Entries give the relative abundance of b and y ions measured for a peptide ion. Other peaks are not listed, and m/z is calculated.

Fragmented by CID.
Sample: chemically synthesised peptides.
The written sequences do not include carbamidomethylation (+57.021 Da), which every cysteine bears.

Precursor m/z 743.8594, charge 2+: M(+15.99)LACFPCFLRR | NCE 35
[261.127 31] "b2"
[331.220 8] "y2"
[332.164 32] "b3"
[376.205 1] "y5++"
[424.732 20] "y6++"
[444.304 15] "y3"
[492.194 18] "b4"
[498.266 39] "y7++"
[578.281 57] "y8++"
[591.373 14] "y4"
[613.800 100] "y9++"
[639.263 35] "b5"
[656.804 17] "b10++"
[670.342 46] "y10++"
[736.316 70] "b6"
[751.403 4] "y5"
[848.456 47] "y6"
[995.524 10] "y7"
[1043.415 9] "b8"
[1155.555 9] "y8"
[1156.499 8] "b9"
[1226.592 8] "y9"
[1312.600 84] "b10"
[1339.676 4] "y10"

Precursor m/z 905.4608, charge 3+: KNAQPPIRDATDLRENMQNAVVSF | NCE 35
[253.118 1] "y2"
[270.150 1] "b5++"
[314.182 1] "b3"
[352.187 2] "y3"
[375.219 1] "b7++"
[442.241 1] "b4"
[451.255 1] "y4"
[453.269 1] "b8++"
[510.783 2] "b9++"
[522.292 1] "y5"
[539.294 1] "b5"
[546.301 1] "b10++"
[596.825 1] "b11++"
[636.335 1] "y6"
[636.346 1] "b6"
[647.814 1] "y11++"
[654.339 15] "b12++"
[704.356 1] "y12++"
[710.881 1] "b13++"
[764.394 2] "y7"
[788.931 100] "b14++"
[812.393 5] "y14++"
[847.912 1] "y15++"
[853.453 2] "b15++"
[895.434 1] "y8"
[910.474 1] "b16++"
[975.994 4] "b17++"
[983.476 1] "y17++"
[1009.477 1] "y9"
[1020.559 1] "b9"
[1040.018 7] "y18++"
[1040.024 7] "b18++"
[1088.544 1] "y19++"
[1091.596 1] "b10"
[1097.045 5] "b19++"
[1132.564 20] "b20++"
[1137.071 12] "y20++"
[1138.520 6] "y10"
[1182.098 63] "b21++"
[1192.643 2] "b11"
[1201.100 2] "y21++"
[1231.632 39] "b22++"
[1236.619 5] "y22++"
[1275.148 2] "b23++"
[1293.640 13] "y23++"
[1294.621 7] "y11"
[1307.670 2] "b12"
[1407.705 4] "y12"
[1420.754 1] "b13"
[1522.732 1] "y13"
[1623.780 1] "y14"
[1694.817 1] "y15"

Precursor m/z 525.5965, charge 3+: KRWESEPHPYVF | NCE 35
[166.086 21] "y1"
[236.145 1] "b3++"
[265.155 10] "y2"
[285.203 1] "b2"
[300.666 1] "b4++"
[344.182 2] "b5++"
[380.195 1] "y6++"
[408.704 7] "b6++"
[428.218 24] "y3"
[444.716 2] "y7++"
[457.230 3] "b7++"
[488.232 4] "y8++"
[525.271 1] "y4"
[525.759 1] "b8++"
[552.753 1] "y9++"
[574.286 3] "b9++"
[600.325 3] "b4"
[645.793 4] "y10++"
[655.817 50] "b10++"
[662.330 3] "y5"
[687.357 2] "b5"
[705.352 100] "b11++"
[759.382 6] "y6"
[816.400 3] "b6"
[888.425 1] "y7"
[913.453 1] "b7"
[975.457 1] "y8"
[1050.512 1] "b8"
[1310.628 1] "b10"

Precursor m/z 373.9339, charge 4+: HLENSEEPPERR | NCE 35
[111.078 1] "y2+++"
[126.079 1] "b2++"
[154.092 1] "y3+++"
[166.114 4] "y2++"
[175.119 5] "y1"
[186.443 1] "y4+++"
[190.600 1] "b3++"
[218.794 3] "y5+++"
[230.635 1] "y3++"
[247.622 1] "b4++"
[251.150 6] "b2"
[261.808 3] "y6+++"
[279.161 6] "y4++"
[291.138 10] "b5++"
[304.823 2] "y7+++"
[327.688 100] "y5++"
[331.220 6] "y2"
[333.833 19] "y8+++"
[355.659 48] "b6++"
[380.193 4] "b3"
[392.209 79] "y6++"
[414.862 8] "y10+++"
[420.180 8] "b7++"
[440.206 9] "b11+++"
[456.730 28] "y7++"
[460.263 13] "y3"
[468.707 2] "b8++"
[494.236 17] "b4"
[500.246 8] "y8++"
[517.233 1] "b9++"
[557.268 1] "y9++"
[557.315 1] "y4"
[581.268 3] "b5"
[621.789 1] "y10++"
[710.310 1] "b6"
[783.411 1] "y6"

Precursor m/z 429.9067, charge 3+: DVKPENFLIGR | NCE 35
[172.102 1] "b3++"
[173.116 3] "y3++"
[175.119 3] "y1"
[215.103 12] "b2"
[229.658 11] "y4++"
[232.140 25] "y2"
[285.150 1] "b5++"
[303.192 7] "y5++"
[342.172 3] "b6++"
[343.198 3] "b3"
[345.224 100] "y3"
[360.214 1] "y6++"
[415.706 31] "b7++"
[424.735 2] "y7++"
[440.250 1] "b4"
[458.309 60] "y4"
[472.248 63] "b8++"
[473.261 8] "y8++"
[528.790 17] "b9++"
[537.309 49] "y9++"
[557.301 1] "b10++"
[569.293 2] "b5"
[586.843 1] "y10++"
[605.377 7] "y5"
[683.336 18] "b6"
[830.404 24] "b7"
[943.488 4] "b8"
[945.515 1] "y8"

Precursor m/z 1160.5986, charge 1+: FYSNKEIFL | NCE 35
[392.254 1] "y3"
[398.171 1] "b3"
[512.214 2] "b4"
[521.297 1] "y4"
[640.309 10] "b5"
[649.392 3] "y5"
[763.435 3] "y6"
[769.352 32] "b6"
[850.467 8] "y7"
[882.436 100] "b7"
[1013.530 1] "y8"
[1029.504 81] "b8"

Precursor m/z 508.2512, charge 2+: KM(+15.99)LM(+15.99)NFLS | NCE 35
[219.134 3] "y2"
[268.632 1] "b4++"
[276.138 1] "b2"
[325.654 1] "b5++"
[366.202 1] "y3"
[389.222 1] "b3"
[399.188 20] "b6++"
[455.730 100] "b7++"
[480.245 6] "y4"
[536.257 1] "b4"
[627.281 1] "y5"
[650.300 1] "b5"
[740.365 1] "y6"
[797.368 13] "b6"
[887.400 1] "y7"
[910.453 5] "b7"

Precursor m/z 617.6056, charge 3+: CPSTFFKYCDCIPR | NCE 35
[175.119 1] "y1"
[193.132 1] "y3++"
[258.091 13] "b2"
[272.172 15] "y2"
[273.147 3] "y4++"
[330.660 1] "y5++"
[345.123 8] "b3"
[385.256 8] "y3"
[434.705 1] "b7++"
[446.170 6] "b4"
[492.207 16] "y7++"
[516.236 6] "b8++"
[545.286 49] "y4"
[556.255 21] "y8++"
[593.239 6] "b5"
[596.252 17] "b9++"
[629.789 41] "y9++"
[653.765 9] "b10++"
[660.313 32] "y5"
[703.323 71] "y10++"
[733.781 3] "b11++"
[740.307 6] "b6"
[753.847 38] "y11++"
[790.323 4] "b12++"
[797.363 100] "y12++"
[820.344 23] "y6"
[838.849 1] "b13++"
[845.889 24] "y13++"
[868.402 7] "b7"
[983.407 23] "y7"
[1031.466 3] "b8"
[1111.502 2] "y8"
[1191.496 1] "b9"
[1258.571 1] "y9"
[1306.523 1] "b10"
[1405.639 1] "y10"

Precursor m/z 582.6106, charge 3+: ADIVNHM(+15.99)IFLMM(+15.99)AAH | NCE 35
[187.071 2] "b2"
[223.097 1] "y4++"
[227.114 10] "y2"
[288.617 9] "y5++"
[298.151 8] "y3"
[300.155 9] "b3"
[345.159 15] "y6++"
[399.184 13] "b7++"
[399.224 13] "b4"
[418.693 22] "y7++"
[445.186 33] "y4"
[455.726 35] "b8++"
[475.235 5] "y8++"
[513.267 11] "b5"
[529.260 99] "b9++"
[548.753 6] "y9++"
[576.227 59] "y5"
[585.802 3] "b10++"
[617.282 9] "y10++"
[650.326 7] "b6"
[651.323 16] "b11++"
[674.304 44] "y11++"
[689.311 100] "y6"
[723.838 80] "y12++"
[724.840 30] "b12++"
[760.359 19] "b13++"
[780.380 64] "y13++"
[795.878 22] "b14++"
[797.361 21] "b7"
[836.379 42] "y7"
[910.445 24] "b8"
[949.463 3] "y8"
[1057.514 18] "b9"
[1096.499 1] "y9"
[1170.598 4] "b10"
[1301.638 1] "b11"

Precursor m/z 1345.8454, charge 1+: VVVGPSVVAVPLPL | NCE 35
[439.292 1] "y4"
[452.287 1] "b5"
[538.360 1] "y5"
[539.319 2] "b6"
[609.397 1] "y6"
[638.387 3] "b7"
[708.465 2] "y7"
[737.456 6] "b8"
[808.493 43] "b9"
[894.566 1] "y9"
[907.561 100] "b10"
[991.619 1] "y10"
[1004.614 1] "b11"
[1048.640 3] "y11"
[1117.698 26] "b12"
[1147.708 2] "y12"
[1214.751 12] "b13"
[1246.777 1] "y13"

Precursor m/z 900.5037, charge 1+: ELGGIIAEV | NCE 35
[300.155 1] "b3"
[318.166 1] "y3"
[357.177 3] "b4"
[431.250 8] "y4"
[470.261 23] "b5"
[544.334 1] "y5"
[583.345 36] "b6"
[601.356 1] "y6"
[654.382 50] "b7"
[658.377 8] "y7"
[771.461 1] "y8"
[783.425 100] "b8"

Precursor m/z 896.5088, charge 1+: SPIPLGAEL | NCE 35
[261.145 1] "y2"
[298.176 1] "b3"
[332.182 1] "y3"
[389.203 1] "y4"
[395.229 1] "b4"
[502.287 1] "y5"
[508.313 4] "b5"
[565.334 3] "b6"
[599.340 100] "y6"
[636.372 11] "b7"
[712.424 10] "y7"
[765.414 21] "b8"
[809.477 1] "y8"

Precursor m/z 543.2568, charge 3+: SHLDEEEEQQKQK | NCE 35
[202.137 1] "y3++"
[225.098 24] "b2"
[227.108 1] "b4++"
[266.166 1] "y4++"
[275.171 3] "y2"
[330.195 2] "y5++"
[338.182 8] "b3"
[356.151 1] "b6++"
[394.717 8] "y6++"
[403.266 3] "y3"
[420.672 1] "b7++"
[453.209 5] "b4"
[459.238 12] "y7++"
[485.193 1] "b8++"
[523.759 7] "y8++"
[549.223 1] "b9++"
[582.252 5] "b5"
[588.281 8] "y9++"
[613.252 1] "b10++"
[645.794 25] "y10++"
[659.383 5] "y5"
[677.299 1] "b11++"
[702.336 100] "y11++"
[711.294 11] "b6"
[741.329 9] "b12++"
[770.866 1] "y12++"
[788.426 4] "y6"
[840.337 9] "b7"
[917.469 2] "y7"
[969.380 4] "b8"
[1046.511 1] "y8"
[1097.438 1] "b9"
[1175.554 1] "y9"
[1225.497 2] "b10"
[1290.581 1] "y10"
[1353.592 1] "b11"